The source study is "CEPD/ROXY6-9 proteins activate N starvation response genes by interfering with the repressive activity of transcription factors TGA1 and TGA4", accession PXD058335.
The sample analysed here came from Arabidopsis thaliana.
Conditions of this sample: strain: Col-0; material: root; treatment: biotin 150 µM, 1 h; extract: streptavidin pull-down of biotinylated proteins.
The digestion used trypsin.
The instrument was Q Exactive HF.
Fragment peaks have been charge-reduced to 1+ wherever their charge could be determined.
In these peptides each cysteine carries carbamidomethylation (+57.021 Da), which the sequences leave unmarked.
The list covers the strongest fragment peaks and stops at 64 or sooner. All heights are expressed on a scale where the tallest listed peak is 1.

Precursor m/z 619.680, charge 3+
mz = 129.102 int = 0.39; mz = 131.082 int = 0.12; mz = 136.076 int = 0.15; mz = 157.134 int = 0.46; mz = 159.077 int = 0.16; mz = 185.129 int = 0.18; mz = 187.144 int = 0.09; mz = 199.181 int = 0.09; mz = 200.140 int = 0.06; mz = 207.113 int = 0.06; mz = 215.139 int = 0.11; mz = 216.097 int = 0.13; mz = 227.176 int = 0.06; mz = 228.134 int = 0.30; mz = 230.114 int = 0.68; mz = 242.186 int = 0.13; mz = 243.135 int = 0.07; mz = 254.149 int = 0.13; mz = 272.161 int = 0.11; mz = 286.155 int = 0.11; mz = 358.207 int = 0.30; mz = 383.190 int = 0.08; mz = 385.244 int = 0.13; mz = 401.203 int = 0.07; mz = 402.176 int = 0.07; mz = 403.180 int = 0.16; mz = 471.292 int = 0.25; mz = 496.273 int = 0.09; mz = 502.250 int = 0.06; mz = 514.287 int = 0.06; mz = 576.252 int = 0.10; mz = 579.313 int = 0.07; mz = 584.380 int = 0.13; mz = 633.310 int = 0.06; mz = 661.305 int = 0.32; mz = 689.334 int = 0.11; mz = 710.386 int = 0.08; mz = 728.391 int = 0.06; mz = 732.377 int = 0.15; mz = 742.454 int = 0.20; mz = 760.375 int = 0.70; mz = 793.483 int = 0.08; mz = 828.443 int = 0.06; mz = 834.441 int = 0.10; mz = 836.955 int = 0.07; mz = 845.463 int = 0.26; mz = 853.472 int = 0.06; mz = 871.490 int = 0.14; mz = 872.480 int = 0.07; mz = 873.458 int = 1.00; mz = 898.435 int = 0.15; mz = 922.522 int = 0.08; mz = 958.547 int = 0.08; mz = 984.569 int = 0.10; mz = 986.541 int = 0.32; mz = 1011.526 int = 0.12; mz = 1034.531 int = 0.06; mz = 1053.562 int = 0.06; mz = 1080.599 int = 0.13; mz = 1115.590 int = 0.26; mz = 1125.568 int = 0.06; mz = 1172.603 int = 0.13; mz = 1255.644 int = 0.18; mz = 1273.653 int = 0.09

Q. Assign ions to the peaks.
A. 230.114 is y2 +PN; 358.207 is y3 +K; 471.292 is y4 +L; 584.380 is y5 +L; 871.490 is y8 +EGT; 984.569 is y9 +L; 836.955 is y15(2+); 185.129 is b2 +AL; 272.161 is b3 +S; 661.305 is b6 +DHH; 760.375 is b7 +V; 873.458 is b8 +L; 986.541 is b9 +L; 1115.590 is b10 +E; 1172.603 is b11 +G; 1273.653 is b12 +T; 853.472 is y8-H2O; 828.443 is y15-NH3(2+); 254.149 is b3-H2O; 1255.644 is b12-H2O; 157.134 is a2; 633.310 is a6; 732.377 is a7; 845.463 is a8; 958.547 is a9; 131.082 is internal GT-CO; 159.077 is internal GT; 187.144 is internal TL-CO; 199.181 is internal LL-CO; 215.139 is internal TL; 227.176 is internal LL; 242.186 is internal LK; 243.135 is internal LE; 385.244 is internal GTLL; 401.203 is internal LEGT

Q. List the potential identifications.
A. {"ALSDHHVLLEGTLLKPN": "85%", "ALSDHHVILEGTLLKPN": "15%"}
Mass alone cannot separate the I and L versions.

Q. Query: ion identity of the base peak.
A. The ion observed at m/z 873.458 is b8. It represents the first 8 residues (ALSDHHVL), charge 1+.

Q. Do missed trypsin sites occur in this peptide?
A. Missed cleavages: none.